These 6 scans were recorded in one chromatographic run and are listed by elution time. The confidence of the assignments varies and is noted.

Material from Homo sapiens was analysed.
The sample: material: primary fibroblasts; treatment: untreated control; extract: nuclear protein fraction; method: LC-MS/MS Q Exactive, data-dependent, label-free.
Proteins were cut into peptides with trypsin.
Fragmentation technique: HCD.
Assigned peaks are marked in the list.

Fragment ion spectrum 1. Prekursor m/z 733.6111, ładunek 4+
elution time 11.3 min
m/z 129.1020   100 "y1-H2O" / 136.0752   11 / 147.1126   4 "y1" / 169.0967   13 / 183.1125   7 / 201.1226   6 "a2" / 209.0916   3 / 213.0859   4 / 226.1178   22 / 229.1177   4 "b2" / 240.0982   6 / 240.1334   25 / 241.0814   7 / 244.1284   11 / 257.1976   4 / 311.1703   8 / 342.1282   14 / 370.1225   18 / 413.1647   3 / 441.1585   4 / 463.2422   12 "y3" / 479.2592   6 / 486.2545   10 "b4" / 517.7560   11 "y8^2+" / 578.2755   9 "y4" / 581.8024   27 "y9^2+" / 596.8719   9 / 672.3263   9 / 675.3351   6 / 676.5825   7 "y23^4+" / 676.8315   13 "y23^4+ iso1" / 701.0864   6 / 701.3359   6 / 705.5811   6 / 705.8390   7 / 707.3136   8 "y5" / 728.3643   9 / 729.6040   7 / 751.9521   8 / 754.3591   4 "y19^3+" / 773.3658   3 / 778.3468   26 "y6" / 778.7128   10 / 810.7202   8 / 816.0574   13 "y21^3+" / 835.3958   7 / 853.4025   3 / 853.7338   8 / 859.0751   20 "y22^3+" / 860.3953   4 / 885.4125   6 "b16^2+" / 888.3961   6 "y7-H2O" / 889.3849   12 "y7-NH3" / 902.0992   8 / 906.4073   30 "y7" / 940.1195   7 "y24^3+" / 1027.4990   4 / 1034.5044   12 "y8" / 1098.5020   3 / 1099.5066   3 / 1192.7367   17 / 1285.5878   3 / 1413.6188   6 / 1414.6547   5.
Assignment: LDKENAIDRAEQAEADKKQAEDRC(+57.02)K
Confidence: 99%
Other candidates: n/a
Calculated mass: 2930.4152 Da; Intensity explained: 51%; Bond coverage: 13 of 24; Source protein: Tropomyosin beta chain (TPM2, P07951)

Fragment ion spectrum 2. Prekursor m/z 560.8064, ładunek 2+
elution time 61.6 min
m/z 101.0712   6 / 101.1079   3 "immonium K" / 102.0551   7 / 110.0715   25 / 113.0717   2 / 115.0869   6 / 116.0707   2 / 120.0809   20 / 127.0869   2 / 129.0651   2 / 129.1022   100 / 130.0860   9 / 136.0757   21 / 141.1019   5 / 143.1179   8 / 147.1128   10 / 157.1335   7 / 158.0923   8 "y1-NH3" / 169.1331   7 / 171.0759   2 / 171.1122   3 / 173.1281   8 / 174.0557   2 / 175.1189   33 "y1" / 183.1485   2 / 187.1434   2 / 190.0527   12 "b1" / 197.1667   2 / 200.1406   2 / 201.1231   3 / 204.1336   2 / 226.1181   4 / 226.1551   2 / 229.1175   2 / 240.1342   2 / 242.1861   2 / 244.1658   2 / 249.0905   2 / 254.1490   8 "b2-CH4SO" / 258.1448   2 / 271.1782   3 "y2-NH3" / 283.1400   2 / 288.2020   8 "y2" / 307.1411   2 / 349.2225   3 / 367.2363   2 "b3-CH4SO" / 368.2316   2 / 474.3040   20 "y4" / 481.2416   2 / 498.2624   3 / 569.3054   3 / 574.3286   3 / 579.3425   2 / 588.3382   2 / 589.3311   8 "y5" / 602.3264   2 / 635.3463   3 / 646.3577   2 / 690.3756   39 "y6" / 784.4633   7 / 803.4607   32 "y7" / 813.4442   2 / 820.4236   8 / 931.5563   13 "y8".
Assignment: (+42.01)-M(+15.99)KLTDSVLR
Confidence: 99%
Other candidates: n/a
Calculated mass: 1119.5958 Da; Intensity explained: 36%; Bond coverage: 7 of 8; Source protein: WD repeat-containing protein 82 (WDR82, Q6UXN9)

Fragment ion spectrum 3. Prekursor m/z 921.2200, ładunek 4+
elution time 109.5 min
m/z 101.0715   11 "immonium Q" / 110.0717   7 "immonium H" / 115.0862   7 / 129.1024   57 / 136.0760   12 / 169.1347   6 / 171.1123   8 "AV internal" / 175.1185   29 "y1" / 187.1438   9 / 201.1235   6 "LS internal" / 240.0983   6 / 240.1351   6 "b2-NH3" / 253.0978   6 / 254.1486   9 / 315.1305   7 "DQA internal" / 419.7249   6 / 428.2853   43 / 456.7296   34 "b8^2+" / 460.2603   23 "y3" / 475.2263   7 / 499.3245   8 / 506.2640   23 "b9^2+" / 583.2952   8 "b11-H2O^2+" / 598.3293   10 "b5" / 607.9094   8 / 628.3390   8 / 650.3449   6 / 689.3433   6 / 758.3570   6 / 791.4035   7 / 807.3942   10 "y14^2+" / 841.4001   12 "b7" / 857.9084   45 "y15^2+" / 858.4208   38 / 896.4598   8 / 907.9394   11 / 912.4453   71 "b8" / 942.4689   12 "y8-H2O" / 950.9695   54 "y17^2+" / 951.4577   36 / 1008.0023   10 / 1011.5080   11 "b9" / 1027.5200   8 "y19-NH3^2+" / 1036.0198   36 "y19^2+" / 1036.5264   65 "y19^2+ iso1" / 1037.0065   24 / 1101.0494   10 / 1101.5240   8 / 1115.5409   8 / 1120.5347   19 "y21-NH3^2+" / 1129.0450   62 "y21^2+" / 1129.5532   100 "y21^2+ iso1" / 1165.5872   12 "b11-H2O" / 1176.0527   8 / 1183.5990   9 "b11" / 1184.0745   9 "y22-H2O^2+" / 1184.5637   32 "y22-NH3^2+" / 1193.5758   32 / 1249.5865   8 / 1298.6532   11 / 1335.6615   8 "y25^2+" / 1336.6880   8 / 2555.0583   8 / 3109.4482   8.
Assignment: KQQNVDQAVATLQGEGLSVTGTVC(+57.02)HVGKAEDRER picked at isotope +1
Confidence: 90%
Other candidates: n/a
Calculated mass: 3679.8336 Da; Intensity explained: 62%; Bond coverage: 12 of 33

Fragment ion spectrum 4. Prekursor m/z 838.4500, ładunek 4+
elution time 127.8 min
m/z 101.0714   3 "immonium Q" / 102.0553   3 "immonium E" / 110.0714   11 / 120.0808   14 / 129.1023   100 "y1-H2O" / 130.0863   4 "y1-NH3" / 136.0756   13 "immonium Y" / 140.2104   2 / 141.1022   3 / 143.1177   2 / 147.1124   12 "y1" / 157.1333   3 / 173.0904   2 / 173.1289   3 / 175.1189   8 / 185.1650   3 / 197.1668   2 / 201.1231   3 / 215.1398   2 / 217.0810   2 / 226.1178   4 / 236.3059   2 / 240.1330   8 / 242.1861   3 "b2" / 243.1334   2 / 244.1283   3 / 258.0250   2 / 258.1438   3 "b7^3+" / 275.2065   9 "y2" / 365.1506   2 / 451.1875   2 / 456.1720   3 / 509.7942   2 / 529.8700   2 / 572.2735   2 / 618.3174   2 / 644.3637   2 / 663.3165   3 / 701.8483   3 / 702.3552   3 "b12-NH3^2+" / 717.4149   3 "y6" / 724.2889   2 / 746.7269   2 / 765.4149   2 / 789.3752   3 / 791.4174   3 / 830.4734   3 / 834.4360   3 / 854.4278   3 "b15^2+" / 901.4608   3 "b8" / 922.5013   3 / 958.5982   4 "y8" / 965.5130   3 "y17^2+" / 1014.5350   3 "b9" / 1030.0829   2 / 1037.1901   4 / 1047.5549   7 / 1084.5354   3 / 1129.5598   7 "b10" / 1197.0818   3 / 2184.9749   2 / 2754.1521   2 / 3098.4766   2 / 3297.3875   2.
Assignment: KLKGTEDELDKYSEALKDAQEKLELAEKK picked at isotope +1
Confidence: 50%
Other candidates: KLKGTEDELDKYSEALKDAQ(+0.98)EKLELAEKK 40%

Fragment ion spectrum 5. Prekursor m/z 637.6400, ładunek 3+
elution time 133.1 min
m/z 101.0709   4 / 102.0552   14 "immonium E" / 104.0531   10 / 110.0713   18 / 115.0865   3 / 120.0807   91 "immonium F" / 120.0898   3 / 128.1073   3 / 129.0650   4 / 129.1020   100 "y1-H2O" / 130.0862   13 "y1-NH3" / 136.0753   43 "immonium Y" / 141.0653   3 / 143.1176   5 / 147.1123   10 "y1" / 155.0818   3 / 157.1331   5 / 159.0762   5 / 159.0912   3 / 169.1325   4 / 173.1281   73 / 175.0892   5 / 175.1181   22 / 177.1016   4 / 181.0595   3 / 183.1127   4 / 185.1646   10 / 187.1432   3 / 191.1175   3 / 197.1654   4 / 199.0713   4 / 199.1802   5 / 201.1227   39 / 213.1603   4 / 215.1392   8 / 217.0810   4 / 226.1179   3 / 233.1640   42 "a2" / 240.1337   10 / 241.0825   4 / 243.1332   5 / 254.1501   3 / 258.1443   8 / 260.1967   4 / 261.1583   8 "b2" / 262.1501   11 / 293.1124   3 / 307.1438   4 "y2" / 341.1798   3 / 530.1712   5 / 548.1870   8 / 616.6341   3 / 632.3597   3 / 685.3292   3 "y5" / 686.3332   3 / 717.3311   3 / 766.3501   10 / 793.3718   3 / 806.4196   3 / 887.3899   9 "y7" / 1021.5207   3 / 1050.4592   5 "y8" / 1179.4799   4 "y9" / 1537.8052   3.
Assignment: FISLASLEYSDYSKC(+57.02)K
Confidence: 90%
Other candidates: n/a
Calculated mass: 1909.9132 Da; Intensity explained: 48%; Bond coverage: 7 of 15; Source protein: Translation initiation factor eIF2B subunit alpha (EIF2B1, Q14232)

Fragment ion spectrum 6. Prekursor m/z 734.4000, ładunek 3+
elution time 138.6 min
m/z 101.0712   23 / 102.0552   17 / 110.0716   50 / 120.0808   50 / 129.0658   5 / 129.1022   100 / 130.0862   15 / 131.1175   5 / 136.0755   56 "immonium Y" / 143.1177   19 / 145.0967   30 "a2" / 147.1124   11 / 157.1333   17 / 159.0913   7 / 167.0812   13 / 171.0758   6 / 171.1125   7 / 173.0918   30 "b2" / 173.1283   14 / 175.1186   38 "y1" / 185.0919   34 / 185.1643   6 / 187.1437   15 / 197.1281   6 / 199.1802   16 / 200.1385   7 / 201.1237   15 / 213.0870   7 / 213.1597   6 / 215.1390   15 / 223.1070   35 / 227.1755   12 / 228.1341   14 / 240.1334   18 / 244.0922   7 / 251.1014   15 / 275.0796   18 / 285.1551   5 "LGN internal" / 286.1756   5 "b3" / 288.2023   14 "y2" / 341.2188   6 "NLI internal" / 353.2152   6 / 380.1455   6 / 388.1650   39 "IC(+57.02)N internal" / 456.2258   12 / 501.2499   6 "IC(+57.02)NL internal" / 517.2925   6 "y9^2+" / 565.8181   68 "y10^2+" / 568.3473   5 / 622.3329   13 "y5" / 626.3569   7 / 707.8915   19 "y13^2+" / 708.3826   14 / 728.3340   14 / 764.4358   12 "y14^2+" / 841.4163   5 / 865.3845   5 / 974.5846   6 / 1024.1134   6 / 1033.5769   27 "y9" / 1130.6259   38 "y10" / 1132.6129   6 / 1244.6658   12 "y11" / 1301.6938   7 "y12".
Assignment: TAIC(+57.02)NLILGNPPSKVYGNIR picked at isotope +1
Confidence: 55%
Other candidates: TAIC(+57.02)N(+0.98)LILGNPPSKVYGNIR 35%
Source protein: RNA-binding protein PNO1 (PNO1, Q9NRX1)